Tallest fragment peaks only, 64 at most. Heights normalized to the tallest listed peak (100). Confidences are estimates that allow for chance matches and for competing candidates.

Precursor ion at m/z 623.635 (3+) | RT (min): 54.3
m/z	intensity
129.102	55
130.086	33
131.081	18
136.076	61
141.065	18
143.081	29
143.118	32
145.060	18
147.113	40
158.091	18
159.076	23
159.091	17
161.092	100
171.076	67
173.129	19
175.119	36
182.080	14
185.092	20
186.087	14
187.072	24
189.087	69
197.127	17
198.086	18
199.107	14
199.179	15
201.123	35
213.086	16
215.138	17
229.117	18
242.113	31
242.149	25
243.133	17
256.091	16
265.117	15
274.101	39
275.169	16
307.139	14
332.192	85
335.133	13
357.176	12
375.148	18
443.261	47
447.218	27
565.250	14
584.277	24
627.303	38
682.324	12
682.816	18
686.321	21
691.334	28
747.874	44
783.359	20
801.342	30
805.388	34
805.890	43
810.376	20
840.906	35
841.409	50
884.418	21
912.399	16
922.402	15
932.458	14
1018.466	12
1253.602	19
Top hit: TSADLQWTRPEHDGGAK
Est. probability: 99%
Modified residues: none
Molecular formula: C79H121N25O28
Share of listed intensity explained: 67%
Backbone bonds with an ion: 12 of 16
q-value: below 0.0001
Fragment annotation:
y1-H2O: 129.102
y1-NH3: 130.086
internal-SA-CO: 131.081
internal-SA-H2O: 141.065
y1: 147.113
internal-SA: 159.076
immonium W: 159.091
a2: 161.092
b2-H2O: 171.076
internal-GGA: 186.087
internal-AD: 187.072
b2: 189.087
y2-NH3: 201.123
internal-DL: 229.117
b3-H2O: 242.113
internal-LQ: 242.149
internal-SAD-H2O: 256.091
internal-SAD: 274.101
y3: 275.169
y4: 332.192
internal-DLQ: 357.176
b4: 375.148
y5: 447.218
y6: 584.277
y11++: 627.303
y12-H2O++: 682.324
y12-NH3++: 682.816
y12++: 691.334
y13++: 747.874
y14++: 805.388
y14++ isotope: 805.890
y8: 810.376
y15++: 840.906
y15++ isotope: 841.409
y16++: 884.418
y11: 1253.602

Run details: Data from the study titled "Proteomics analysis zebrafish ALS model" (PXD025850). Organism of origin: Danio rerio. Conditions of this sample: material: whole larvae; time: 6 days post fertilization. Proteins were cut into peptides with trypsin. MS/MS acquired on Q Exactive.